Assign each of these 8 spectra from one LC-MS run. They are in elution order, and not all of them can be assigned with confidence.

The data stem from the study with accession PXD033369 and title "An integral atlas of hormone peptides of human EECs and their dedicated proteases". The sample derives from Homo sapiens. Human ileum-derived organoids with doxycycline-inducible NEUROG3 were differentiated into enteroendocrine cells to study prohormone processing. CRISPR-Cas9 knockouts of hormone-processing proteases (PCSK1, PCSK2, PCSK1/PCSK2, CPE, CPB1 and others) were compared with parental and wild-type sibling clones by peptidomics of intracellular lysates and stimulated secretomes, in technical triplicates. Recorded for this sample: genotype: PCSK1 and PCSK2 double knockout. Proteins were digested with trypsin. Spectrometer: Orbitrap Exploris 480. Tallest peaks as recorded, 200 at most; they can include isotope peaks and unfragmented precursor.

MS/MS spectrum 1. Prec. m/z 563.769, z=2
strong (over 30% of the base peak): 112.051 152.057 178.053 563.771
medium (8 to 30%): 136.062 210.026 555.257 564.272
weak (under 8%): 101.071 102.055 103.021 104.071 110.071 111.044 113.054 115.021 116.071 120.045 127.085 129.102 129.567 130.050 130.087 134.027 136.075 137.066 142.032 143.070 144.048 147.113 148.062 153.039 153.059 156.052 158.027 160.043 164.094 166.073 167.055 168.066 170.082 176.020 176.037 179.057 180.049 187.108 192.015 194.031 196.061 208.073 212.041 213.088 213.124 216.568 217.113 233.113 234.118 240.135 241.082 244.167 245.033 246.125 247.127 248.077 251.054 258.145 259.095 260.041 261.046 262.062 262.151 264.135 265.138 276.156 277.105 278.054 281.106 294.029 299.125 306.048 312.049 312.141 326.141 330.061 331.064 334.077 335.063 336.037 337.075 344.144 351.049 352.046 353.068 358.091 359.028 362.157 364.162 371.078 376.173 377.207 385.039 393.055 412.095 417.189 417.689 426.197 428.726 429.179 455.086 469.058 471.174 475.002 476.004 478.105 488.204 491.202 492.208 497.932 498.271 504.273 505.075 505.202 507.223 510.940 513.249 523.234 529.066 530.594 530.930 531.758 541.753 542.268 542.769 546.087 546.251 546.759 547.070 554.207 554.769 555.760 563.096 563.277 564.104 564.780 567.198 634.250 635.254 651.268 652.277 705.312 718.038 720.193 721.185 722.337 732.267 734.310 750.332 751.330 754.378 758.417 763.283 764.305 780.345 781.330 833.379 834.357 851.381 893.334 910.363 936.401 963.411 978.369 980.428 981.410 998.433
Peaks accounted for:
147.113 → y1 +K
276.156 → y2 +E
377.207 → y3 +T
488.204 → b3 +[Carbamyl]-RC[Carbamidomethyl]Q
651.268 → b4 +Y
326.141 → b4^2
750.332 → b5 +V
851.381 → b6 +T
426.197 → b6^2
980.428 → b7 +E
129.102 → y1-H2O
130.087 → y1-NH3
258.145 → y2-H2O
471.174 → b3-NH3
634.250 → b4-NH3
833.379 → b6-H2O
834.357 → b6-NH3
417.189 → b6-H2O^2
963.411 → b7-NH3
722.337 → a5
554.769 → prec-H2O^2
555.257 → prec-NH3^2
563.771 → prec^2
101.071 → Q immonium
102.055 → E immonium
136.075 → Y immonium
417.689 → b6-H2O^2 M+1
555.760 → prec-NH3^2 M+1
564.272 → prec^2 M+1
652.277 → b4 M+1
751.330 → b5 M+1
Peptide call: [Carbamyl]-RC[Carbamidomethyl]QYVTEK
Match confidence: 30%

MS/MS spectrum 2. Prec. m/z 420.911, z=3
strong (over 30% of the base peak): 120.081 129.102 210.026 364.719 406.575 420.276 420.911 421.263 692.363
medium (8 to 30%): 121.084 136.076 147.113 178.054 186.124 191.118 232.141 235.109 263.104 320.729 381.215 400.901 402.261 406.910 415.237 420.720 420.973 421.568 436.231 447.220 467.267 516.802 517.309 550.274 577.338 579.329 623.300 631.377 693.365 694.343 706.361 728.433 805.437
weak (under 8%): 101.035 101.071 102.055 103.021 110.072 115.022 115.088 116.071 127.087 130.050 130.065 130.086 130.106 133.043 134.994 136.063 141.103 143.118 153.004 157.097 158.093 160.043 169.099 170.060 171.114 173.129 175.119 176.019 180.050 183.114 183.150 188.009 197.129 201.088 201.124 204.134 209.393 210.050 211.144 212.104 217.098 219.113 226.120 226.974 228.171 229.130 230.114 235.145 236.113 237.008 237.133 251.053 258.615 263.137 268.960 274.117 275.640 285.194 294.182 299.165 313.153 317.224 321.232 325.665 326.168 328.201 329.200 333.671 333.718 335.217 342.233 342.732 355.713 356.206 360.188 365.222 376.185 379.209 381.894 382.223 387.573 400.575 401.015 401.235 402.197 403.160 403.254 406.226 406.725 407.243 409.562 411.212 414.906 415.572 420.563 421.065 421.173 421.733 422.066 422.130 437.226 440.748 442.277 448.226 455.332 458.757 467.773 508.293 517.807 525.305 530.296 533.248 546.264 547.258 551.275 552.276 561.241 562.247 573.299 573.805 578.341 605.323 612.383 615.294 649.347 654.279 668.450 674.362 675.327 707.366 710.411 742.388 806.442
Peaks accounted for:
175.119 → y1 +R
232.141 → y2 +G
379.209 → y3 +F
436.231 → y4 +G
550.274 → y5 +N
275.640 → y5^2
649.347 → y6 +V
706.361 → y7 +G
805.437 → y8 +V
467.267 → y9^2 +K
516.802 → y10^2 +V
101.035 → b1 +[Carbamyl]-G
229.130 → b2 +K
328.201 → b3 +V
612.383 → b6 +KVG
158.093 → y1-NH3
533.248 → y5-NH3
458.757 → y9-NH3^2
508.293 → y10-NH3^2
212.104 → b2-NH3
414.906 → prec-H2O^3
415.237 → prec-NH3^3
420.911 → prec^3
285.194 → internal KVG
455.332 → internal KVKV
120.081 → F immonium
121.084 → F immonium M+1
415.572 → prec-NH3^3 M+1
467.773 → y9^2 M+1
551.275 → y5 M+1
552.276 → y5 M+2
707.366 → y7 M+1
806.442 → y8 M+1
Peptide call: [Carbamyl]-GKVKVGVNGFGR
Match confidence: 80%

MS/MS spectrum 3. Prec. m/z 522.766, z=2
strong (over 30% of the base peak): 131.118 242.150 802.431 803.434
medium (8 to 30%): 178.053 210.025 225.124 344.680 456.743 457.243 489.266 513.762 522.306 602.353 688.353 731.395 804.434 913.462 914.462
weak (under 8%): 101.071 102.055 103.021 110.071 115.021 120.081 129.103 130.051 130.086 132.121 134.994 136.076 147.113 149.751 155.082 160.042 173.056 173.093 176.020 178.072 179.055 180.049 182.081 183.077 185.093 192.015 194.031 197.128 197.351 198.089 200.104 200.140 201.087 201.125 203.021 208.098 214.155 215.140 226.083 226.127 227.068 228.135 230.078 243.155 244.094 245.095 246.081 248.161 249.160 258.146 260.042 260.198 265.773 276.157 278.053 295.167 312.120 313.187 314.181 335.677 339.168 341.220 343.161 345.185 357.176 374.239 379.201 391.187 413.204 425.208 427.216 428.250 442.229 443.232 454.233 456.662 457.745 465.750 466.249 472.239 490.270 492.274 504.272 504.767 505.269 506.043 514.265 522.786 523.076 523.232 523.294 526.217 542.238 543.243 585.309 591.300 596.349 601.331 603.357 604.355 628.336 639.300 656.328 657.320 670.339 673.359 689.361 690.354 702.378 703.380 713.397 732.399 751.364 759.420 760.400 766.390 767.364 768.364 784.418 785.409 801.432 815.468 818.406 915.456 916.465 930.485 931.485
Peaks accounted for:
147.113 → y1 +K
276.157 → y2 +E
391.187 → y3 +D
504.272 → y4 +L
591.300 → y5 +S
688.353 → y6 +P
344.680 → y6^2
801.432 → y7 +L
916.465 → y8 +D
244.094 → b2 +QD
357.176 → b3 +L
454.233 → b4 +P
129.103 → y1-H2O
130.086 → y1-NH3
258.146 → y2-H2O
670.339 → y6-H2O
335.677 → y6-H2O^2
784.418 → y7-NH3
226.083 → b2-H2O
227.068 → b2-NH3
339.168 → b3-H2O
751.364 → b7-H2O
101.071 → a1
513.762 → prec-H2O^2
102.055 → E immonium
245.095 → b2 M+1
345.185 → y6^2 M+1
514.265 → prec-H2O^2 M+1
689.361 → y6 M+1
Peptide call: QDLPSLDEK
Match confidence: 90%
Modifications: none; Intensity explained: 14%; Bonds covered: 8 of 8; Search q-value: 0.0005; Protein match: Heat shock protein 105 kDa (HSPH1, Q92598); Residues whose order the peaks leave open: none

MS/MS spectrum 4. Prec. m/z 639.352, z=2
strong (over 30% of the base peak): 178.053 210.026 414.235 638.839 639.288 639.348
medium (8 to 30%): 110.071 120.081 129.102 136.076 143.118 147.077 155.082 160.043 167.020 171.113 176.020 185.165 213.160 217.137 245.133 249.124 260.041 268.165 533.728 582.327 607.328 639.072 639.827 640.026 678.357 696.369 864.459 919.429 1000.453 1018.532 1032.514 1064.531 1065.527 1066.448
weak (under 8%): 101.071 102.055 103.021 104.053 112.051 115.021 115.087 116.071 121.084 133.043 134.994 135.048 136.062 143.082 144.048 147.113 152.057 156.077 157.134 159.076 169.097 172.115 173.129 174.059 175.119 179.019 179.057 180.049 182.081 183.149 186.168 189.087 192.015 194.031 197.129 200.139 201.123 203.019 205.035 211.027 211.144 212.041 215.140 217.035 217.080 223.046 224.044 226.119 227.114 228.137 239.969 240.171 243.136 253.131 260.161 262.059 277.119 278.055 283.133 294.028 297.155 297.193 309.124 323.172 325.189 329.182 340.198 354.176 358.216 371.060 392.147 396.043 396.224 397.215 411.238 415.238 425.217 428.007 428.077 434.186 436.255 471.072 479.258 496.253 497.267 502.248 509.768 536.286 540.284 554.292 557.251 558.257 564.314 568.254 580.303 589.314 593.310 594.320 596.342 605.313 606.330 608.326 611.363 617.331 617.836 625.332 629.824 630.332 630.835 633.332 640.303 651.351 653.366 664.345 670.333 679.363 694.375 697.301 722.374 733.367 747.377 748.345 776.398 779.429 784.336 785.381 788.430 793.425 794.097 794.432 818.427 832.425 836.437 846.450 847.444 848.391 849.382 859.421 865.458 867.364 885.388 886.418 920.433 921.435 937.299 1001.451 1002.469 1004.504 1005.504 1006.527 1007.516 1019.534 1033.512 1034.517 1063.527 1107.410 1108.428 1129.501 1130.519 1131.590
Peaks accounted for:
147.077 → y2 +GA
260.161 → y3 +L
414.235 → y5 +PG
582.327 → y7 +PA
653.366 → y8 +A
1006.527 → y13
201.123 → b2 +SL
329.182 → b4 +AG
554.292 → b7 +PAG
625.332 → b8 +A
696.369 → b9 +A
793.425 → b10 +P
864.459 → b11 +A
1018.532 → b13 +PG
479.258 → b6-H2O
536.286 → b7-H2O
678.357 → b9-H2O
846.450 → b11-H2O
173.129 → a2
639.348 → prec^2
226.119 → internal AGP
268.165 → internal PGL
297.155 → internal AGPA
323.172 → internal PAPG
325.189 → internal PGLG
436.255 → internal PAPGL
415.238 → y5 M+1
679.363 → b9-H2O M+1
794.432 → b10 M+1
865.458 → b11 M+1
1019.534 → b13 M+1
Peptide call: SLAGPAGAAPAPGLGA
Match confidence: 99%
Modifications: none; Intensity explained: 22%; Bonds covered: 10 of 15; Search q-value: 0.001; Protein match: Beta-1,3-N-acetylglucosaminyltransferase lunatic fringe (LFNG, Q8NES3); Specificity: one end was not made by the enzyme; Residues whose order the peaks leave open: S1-L2, P5-G7, P12-G13, G15-A16

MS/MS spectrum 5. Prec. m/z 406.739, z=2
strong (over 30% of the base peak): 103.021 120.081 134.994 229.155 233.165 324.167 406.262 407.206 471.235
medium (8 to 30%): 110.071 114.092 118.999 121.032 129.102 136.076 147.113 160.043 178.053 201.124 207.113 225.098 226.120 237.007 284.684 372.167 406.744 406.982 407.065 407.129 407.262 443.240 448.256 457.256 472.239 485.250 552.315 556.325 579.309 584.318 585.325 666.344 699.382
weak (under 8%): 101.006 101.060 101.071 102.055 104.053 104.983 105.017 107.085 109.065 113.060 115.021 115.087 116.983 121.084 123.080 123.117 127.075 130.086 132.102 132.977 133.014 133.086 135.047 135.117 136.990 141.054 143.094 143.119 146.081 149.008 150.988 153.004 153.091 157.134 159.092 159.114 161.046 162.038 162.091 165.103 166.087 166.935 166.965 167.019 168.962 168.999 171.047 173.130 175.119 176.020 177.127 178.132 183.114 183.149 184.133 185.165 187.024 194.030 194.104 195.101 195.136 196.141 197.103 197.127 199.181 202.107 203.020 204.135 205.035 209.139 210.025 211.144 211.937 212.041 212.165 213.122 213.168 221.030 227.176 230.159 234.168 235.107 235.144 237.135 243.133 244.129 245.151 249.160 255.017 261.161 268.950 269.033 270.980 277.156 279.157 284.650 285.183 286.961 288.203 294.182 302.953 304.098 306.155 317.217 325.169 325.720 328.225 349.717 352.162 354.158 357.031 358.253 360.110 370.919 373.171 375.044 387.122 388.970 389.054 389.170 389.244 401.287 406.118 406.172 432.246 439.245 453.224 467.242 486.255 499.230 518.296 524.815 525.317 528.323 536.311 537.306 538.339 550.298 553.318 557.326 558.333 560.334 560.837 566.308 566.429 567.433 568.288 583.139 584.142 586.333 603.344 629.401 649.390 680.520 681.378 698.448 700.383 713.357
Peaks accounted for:
132.102 → y1 +L
229.155 → y2 +P
328.225 → y3 +V
552.315 → y5 +SH
699.382 → y6 +F
261.161 → b2 +LF
485.250 → b4 +SH
243.133 → b4^2
584.318 → b5 +V
681.378 → b6 +P
114.092 → y1-H2O
211.144 → y2-H2O
467.242 → b4-H2O
566.308 → b5-H2O
233.165 → a2
457.256 → a4
556.325 → a5
306.155 → internal SHV-H2O
324.167 → internal SHV
354.158 → internal FSH-H2O
372.167 → internal FSH
471.235 → internal FSHV
110.071 → H immonium
120.081 → F immonium
121.084 → F immonium M+1
230.159 → y2 M+1
234.168 → a2 M+1
325.169 → internal SHV M+1
373.171 → internal FSH M+1
472.239 → internal FSHV M+1
486.255 → b4 M+1
553.318 → y5 M+1
557.326 → a5 M+1
558.333 → a5 M+2
585.325 → b5 M+1
586.333 → b5 M+2
700.383 → y6 M+1
Peptide call: LFSHVPL
Match confidence: 90%
Modifications: none; Intensity explained: 38%; Bonds covered: 5 of 6; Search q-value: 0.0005; Specificity: one end was not made by the enzyme; Residues whose order the peaks leave open: S3-H4

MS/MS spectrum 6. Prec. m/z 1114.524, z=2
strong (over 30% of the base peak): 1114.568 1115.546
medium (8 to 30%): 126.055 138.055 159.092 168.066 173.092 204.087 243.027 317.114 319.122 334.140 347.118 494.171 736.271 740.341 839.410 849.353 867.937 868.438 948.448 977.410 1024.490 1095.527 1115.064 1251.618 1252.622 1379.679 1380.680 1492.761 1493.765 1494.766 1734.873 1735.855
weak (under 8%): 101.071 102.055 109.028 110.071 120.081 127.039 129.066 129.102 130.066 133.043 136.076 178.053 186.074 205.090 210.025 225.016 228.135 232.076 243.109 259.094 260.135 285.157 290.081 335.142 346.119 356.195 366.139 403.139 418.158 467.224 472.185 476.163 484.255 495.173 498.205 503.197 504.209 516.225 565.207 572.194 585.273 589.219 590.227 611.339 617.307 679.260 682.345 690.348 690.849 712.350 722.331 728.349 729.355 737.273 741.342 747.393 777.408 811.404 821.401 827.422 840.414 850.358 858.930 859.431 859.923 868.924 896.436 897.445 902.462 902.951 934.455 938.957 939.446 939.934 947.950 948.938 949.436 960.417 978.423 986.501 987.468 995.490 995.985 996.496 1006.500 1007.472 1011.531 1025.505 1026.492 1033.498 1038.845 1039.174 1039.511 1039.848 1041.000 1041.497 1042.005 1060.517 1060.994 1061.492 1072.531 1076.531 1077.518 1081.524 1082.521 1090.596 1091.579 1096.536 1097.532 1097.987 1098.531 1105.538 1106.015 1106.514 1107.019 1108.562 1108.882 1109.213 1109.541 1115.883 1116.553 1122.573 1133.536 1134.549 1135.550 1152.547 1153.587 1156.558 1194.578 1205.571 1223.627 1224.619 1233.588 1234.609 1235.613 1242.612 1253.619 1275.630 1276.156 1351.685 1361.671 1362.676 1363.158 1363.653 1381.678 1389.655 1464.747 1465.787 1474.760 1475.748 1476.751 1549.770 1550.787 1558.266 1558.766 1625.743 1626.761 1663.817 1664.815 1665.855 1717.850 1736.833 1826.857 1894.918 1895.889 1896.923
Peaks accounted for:
334.140 → y2 +WE
494.171 → y3 +C[Carbamidomethyl]
565.207 → y4 +A
679.260 → y5 +N
736.271 → y6 +G
849.353 → y7 +I
977.410 → y8 +Q
1625.743 → y15
290.081 → b2 +EC[Carbamidomethyl]
740.341 → b6
839.410 → b7 +V
896.436 → b8 +G
1024.490 → b9 +Q
1095.527 → b10 +A
1152.547 → b11 +G
1251.618 → b12 +V
1379.679 → b13 +Q
690.348 → b13^2
1492.761 → b14 +I
1549.770 → b15 +G
1663.817 → b16 +N
1734.873 → b17 +A
867.937 → b17^2
1894.918 → b18 +C[Carbamidomethyl]
947.950 → b18^2
1041.000 → b19^2 +W
476.163 → y3-H2O
472.185 → b4-H2O
585.273 → b5-H2O
722.331 → b6-H2O
821.401 → b7-H2O
1007.472 → b9-NH3
1077.518 → b10-H2O
1134.549 → b11-H2O
617.307 → b12-H2O^2
1361.671 → b13-H2O
1474.760 → b14-H2O
1475.748 → b14-NH3
1717.850 → b17-NH3
858.930 → b17-H2O^2
859.431 → b17-NH3^2
938.957 → b18-H2O^2
939.446 → b18-NH3^2
102.055 → a1
712.350 → a6
868.438 → a8
996.496 → a9
1223.627 → a12
1351.685 → a13
1106.015 → prec-NH3^2
129.066 → internal AG
228.135 → internal VQ
232.076 → internal AC[Carbamidomethyl]
243.109 → internal GNA
285.157 → internal VGQ
319.122 → internal C[Carbamidomethyl]W-CO
346.119 → internal NAC[Carbamidomethyl]
347.118 → internal C[Carbamidomethyl]W
356.195 → internal VGQA
403.139 → internal GNAC[Carbamidomethyl]
418.158 → internal AC[Carbamidomethyl]W
101.071 → Q immonium
110.071 → H immonium
133.043 → C(cam) immonium
159.092 → W immonium
335.142 → y2 M+1
495.173 → y3 M+1
690.849 → b13^2 M+1
737.273 → y6 M+1
741.342 → b6 M+1
840.414 → b7 M+1
850.358 → y7 M+1
897.445 → b8 M+1
948.448 → b18^2 M+1
1041.497 → b19^2 M+1
1042.005 → b19^2 M+2
1096.536 → b10 M+1
1097.532 → b10 M+2
1098.531 → b10 M+3
1106.514 → prec-NH3^2 M+1
1107.019 → prec-NH3^2 M+2
1135.550 → b11-H2O M+1
1252.622 → b12 M+1
1253.619 → b12 M+2
1362.676 → b13-H2O M+1
1380.680 → b13 M+1
1381.678 → b13 M+2
1476.751 → b14-NH3 M+1
1493.765 → b14 M+1
1494.766 → b14 M+2
1550.787 → b15 M+1
1664.815 → b16 M+1
Peptide call: EC[Carbamidomethyl]ISIHVGQAGVQIGNAC[Carbamidomethyl]WE
Match confidence: 99%
Modifications: carbamidomethylation on C2 and carbamidomethylation on C18; Intensity explained: 50%; Bonds covered: 16 of 19; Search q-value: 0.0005; Specificity: one end was not made by the enzyme; Residues whose order the peaks leave open: E1-C2, I3-I5

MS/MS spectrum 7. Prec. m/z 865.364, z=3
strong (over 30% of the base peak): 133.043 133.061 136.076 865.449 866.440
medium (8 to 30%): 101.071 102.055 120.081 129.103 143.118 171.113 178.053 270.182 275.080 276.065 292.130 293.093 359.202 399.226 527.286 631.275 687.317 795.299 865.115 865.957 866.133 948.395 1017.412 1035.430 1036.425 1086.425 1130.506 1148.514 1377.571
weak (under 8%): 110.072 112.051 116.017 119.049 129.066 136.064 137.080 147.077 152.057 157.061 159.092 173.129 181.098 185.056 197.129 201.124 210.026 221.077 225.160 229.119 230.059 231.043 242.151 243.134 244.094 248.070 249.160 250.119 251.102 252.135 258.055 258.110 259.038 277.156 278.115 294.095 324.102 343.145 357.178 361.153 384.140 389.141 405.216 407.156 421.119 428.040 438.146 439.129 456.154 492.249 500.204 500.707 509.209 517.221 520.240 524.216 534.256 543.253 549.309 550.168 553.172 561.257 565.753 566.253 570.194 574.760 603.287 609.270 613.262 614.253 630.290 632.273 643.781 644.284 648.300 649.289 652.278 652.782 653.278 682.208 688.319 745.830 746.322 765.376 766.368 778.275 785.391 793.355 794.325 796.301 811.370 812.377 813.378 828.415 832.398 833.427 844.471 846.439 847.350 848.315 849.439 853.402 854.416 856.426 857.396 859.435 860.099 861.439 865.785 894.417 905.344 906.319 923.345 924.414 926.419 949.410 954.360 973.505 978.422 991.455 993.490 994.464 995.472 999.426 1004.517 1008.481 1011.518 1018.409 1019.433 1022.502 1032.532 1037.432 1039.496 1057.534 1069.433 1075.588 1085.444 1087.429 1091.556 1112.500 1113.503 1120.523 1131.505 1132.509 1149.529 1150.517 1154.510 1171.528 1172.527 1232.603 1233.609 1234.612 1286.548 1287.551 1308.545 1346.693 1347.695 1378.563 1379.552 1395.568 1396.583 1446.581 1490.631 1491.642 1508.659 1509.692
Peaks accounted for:
133.061 → y1 +N
293.093 → y2 +C[Carbamidomethyl]
456.154 → y3 +Y
553.172 → y4 +N[Ammonia-loss]
682.208 → y5 +E
795.299 → y6 +L
1086.425 → y8 +YQ
1286.548 → y10 +SL
1446.581 → y11 +C[Carbamidomethyl]
171.113 → b2 +GI
270.182 → b3 +V
399.226 → b4 +E
527.286 → b5 +Q
687.317 → b6 +C[Carbamidomethyl]
847.350 → b7 +C[Carbamidomethyl]
948.395 → b8 +T
1035.430 → b9 +S
1148.514 → b10 +I
1308.545 → b11 +C[Carbamidomethyl]
1395.568 → b12 +S
1508.659 → b13 +L
275.080 → y2-H2O
276.065 → y2-NH3
438.146 → y3-H2O
439.129 → y3-NH3
778.275 → y6-NH3
905.344 → y7-H2O
1017.412 → b9-H2O
1130.506 → b10-H2O
1377.571 → b12-H2O
1490.631 → b13-H2O
143.118 → a2
1120.523 → a10
173.129 → internal SI-CO
201.124 → internal SI
229.119 → internal VE
230.059 → internal C[Carbamidomethyl]S-H2O
242.151 → internal QL
243.134 → internal LE
248.070 → internal C[Carbamidomethyl]S
249.160 → internal LY-CO
258.110 → internal EQ
277.156 → internal LY
292.130 → internal YQ
324.102 → internal YC[Carbamidomethyl]
343.145 → internal SIC[Carbamidomethyl]-H2O
357.178 → internal VEQ
361.153 → internal SIC[Carbamidomethyl]
405.216 → internal LYQ
421.119 → internal N[Ammonia-loss]YC[Carbamidomethyl]
492.249 → internal SLYQ
524.216 → internal C[Carbamidomethyl]SLY
534.256 → internal YQLE
101.071 → Q immonium
102.055 → E immonium
133.043 → C(cam) immonium
136.076 → Y immonium
137.080 → Y immonium M+1
294.095 → y2 M+1
688.319 → b6 M+1
796.301 → y6 M+1
1018.409 → b9-H2O M+1
1036.425 → b9 M+1
1037.432 → b9 M+2
1087.429 → y8 M+1
1131.505 → b10-H2O M+1
1132.509 → b10-H2O M+2
1287.551 → y10 M+1
1378.563 → b12-H2O M+1
1396.583 → b12 M+1
1491.642 → b13-H2O M+1
Peptide call: GIVEQC[Carbamidomethyl]C[Carbamidomethyl]TSIC[Carbamidomethyl]SLYQLEN[Ammonia-loss]YC[Carbamidomethyl]N
Match confidence: 70%

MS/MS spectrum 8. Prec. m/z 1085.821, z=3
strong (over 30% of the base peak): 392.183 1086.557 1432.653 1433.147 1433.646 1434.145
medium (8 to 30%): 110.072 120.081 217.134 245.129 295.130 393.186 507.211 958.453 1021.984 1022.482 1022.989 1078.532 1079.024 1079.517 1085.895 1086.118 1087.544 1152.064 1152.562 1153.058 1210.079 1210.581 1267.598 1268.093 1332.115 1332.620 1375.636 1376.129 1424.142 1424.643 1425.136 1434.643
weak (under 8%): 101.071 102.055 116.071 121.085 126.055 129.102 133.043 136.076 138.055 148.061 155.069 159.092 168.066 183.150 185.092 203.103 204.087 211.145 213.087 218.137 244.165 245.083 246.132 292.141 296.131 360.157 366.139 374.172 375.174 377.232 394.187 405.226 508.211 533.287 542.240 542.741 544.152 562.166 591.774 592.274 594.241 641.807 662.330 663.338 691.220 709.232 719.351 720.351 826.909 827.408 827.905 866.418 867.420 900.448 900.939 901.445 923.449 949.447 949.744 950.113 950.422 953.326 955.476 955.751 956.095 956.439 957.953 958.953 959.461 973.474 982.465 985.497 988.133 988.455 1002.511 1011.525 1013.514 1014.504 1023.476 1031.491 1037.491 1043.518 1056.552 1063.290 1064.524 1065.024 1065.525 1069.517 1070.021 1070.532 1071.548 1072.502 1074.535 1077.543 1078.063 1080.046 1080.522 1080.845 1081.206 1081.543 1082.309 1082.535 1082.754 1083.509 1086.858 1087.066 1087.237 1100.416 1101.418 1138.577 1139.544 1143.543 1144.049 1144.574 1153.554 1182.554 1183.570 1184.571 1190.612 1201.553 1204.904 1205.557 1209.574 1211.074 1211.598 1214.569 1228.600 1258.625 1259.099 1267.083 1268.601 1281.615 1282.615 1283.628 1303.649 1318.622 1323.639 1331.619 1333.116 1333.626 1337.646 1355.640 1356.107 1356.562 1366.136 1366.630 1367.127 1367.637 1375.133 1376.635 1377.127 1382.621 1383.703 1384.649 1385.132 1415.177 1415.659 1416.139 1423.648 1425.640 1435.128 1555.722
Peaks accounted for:
148.061 → y1 +E
295.130 → y2 +F
392.183 → y3 +P
507.211 → y4 +D
594.241 → y5 +S
953.326 → y8 +DDE
1100.416 → y9 +F
292.141 → b3 +PGH
405.226 → b4 +L
533.287 → b5 +Q
662.330 → b6 +E
719.351 → b7 +G
866.418 → b8 +F
923.449 → b9 +G
542.240 → b10^2 +C[Carbamidomethyl]
1182.554 → b11 +V
591.774 → b11^2
1281.615 → b12 +V
826.909 → b15^2 +TNR
900.448 → b16^2 +F
957.953 → b17^2 +D
1021.984 → b18^2 +Q
1078.532 → b19^2 +L
1152.064 → b20^2 +F
1209.574 → b21^2 +D
1267.083 → b22^2 +D
1331.619 → b23^2 +E
1375.133 → b24^2 +S
1432.653 → b25^2 +D
374.172 → y3-H2O
949.447 → b17-NH3^2
1069.517 → b19-H2O^2
1143.543 → b20-NH3^2
1366.136 → b24-H2O^2
1366.630 → b24-NH3^2
1423.648 → b25-H2O^2
1424.142 → b25-NH3^2
377.232 → a4
185.092 → internal DP-CO
213.087 → internal DP
217.134 → internal PF-CO
245.129 → internal PF
360.157 → internal DPF
101.071 → Q immonium
102.055 → E immonium
110.072 → H immonium
120.081 → F immonium
133.043 → C(cam) immonium
121.085 → F immonium M+1
218.137 → internal PF-CO M+1
246.132 → internal PF M+1
296.131 → y2 M+1
375.174 → y3-H2O M+1
393.186 → y3 M+1
394.187 → y3 M+2
508.211 → y4 M+1
542.741 → b10^2 M+1
592.274 → b11^2 M+1
663.338 → b6 M+1
720.351 → b7 M+1
827.408 → b15^2 M+1
827.905 → b15^2 M+2
867.420 → b8 M+1
958.453 → b17^2 M+1
958.953 → b17^2 M+2
959.461 → b17^2 M+3
1022.482 → b18^2 M+1
1022.989 → b18^2 M+2
1070.021 → b19-H2O^2 M+1
1070.532 → b19-H2O^2 M+2
1079.024 → b19^2 M+1
1079.517 → b19^2 M+2
1101.418 → y9 M+1
1144.049 → b20-NH3^2 M+1
1152.562 → b20^2 M+1
1153.058 → b20^2 M+2
1153.554 → b20^2 M+3
1210.079 → b21^2 M+1
1210.581 → b21^2 M+2
1211.074 → b21^2 M+3
1282.615 → b12 M+1
1283.628 → b12 M+2
1332.115 → b23^2 M+1
1332.620 → b23^2 M+2
1333.116 → b23^2 M+3
1367.127 → b24-NH3^2 M+1
1367.637 → b24-NH3^2 M+2
1375.636 → b24^2 M+1
1376.129 → b24^2 M+2
1376.635 → b24^2 M+3
1424.643 → b25-NH3^2 M+1
1425.136 → b25-NH3^2 M+2
1425.640 → b25-NH3^2 M+3
1433.147 → b25^2 M+1
1433.646 → b25^2 M+2
1434.145 → b25^2 M+3
Peptide call: PGHLQEGFGC[Carbamidomethyl]VVTNRFDQLFDDESDPFE
Match confidence: 99%
Modifications: carbamidomethylation on C10; Intensity explained: 71%; Bonds covered: 23 of 27; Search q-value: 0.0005; Protein match: SERPINE1 mRNA-binding protein 1 (SERBP1, Q8NC51); Specificity: one end was not made by the enzyme; Residues whose order the peaks leave open: P1-H3, T13-R15